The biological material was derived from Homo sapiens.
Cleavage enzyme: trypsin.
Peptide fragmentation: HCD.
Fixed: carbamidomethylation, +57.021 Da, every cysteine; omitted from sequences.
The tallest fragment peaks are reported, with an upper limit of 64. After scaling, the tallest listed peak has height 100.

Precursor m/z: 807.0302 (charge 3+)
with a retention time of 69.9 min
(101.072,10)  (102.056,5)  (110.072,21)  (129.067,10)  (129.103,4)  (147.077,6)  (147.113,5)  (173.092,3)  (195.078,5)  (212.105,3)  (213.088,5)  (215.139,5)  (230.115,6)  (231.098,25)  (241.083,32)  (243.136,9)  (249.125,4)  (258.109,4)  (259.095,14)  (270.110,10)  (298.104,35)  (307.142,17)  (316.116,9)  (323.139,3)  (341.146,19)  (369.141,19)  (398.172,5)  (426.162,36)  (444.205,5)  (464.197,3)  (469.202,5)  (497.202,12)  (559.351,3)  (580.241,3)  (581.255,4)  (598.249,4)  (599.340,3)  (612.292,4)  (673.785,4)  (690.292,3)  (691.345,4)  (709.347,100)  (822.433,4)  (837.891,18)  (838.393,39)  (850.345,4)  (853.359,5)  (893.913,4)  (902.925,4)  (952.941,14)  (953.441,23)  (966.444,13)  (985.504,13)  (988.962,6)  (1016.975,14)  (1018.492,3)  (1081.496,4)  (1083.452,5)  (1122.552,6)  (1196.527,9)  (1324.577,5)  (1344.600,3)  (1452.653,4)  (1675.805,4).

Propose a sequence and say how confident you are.
EEGAGATEPEYYHYIPPAHCK [high, 99%]

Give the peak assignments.
101.072 -> internal GA-CO, 102.056 -> a1, 110.072 -> Imm-H, 129.067 -> internal GA, 129.103 -> y1-H2O, 147.113 -> y1, 173.092 -> internal AT, 212.105 -> internal GAT-H2O, 230.115 -> internal GAT, 231.098 -> a2, 241.083 -> b2-H2O, 258.109 -> internal EGA, 259.095 -> b2, 298.104 -> b3-H2O, 307.142 -> y2, 316.116 -> b3, 369.141 -> b4-H2O, 426.162 -> b5-H2O, 444.205 -> y3, 464.197 -> internal YYH, 497.202 -> b6-H2O, 598.249 -> b7-H2O, 612.292 -> y5, 690.292 -> internal PEYYH, 709.347 -> y6, 822.433 -> y7, 837.891 -> y13 2+, 853.359 -> internal PEYYHY, 893.913 -> y14-NH3 2+, 952.941 -> y15 2+, 953.441 -> y15 2+ iso1, 985.504 -> y8, 1016.975 -> y17 2+, 1122.552 -> y9

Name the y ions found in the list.
y1, y2, y3, y5, y6, y7, y8, y9, y13, y15 and y17.

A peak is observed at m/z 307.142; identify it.
Peak m/z 307.142 -> y2: the last 2 residues (CK), charge 1+.

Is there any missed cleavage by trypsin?
No missed sites.

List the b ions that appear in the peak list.
b2 and b3.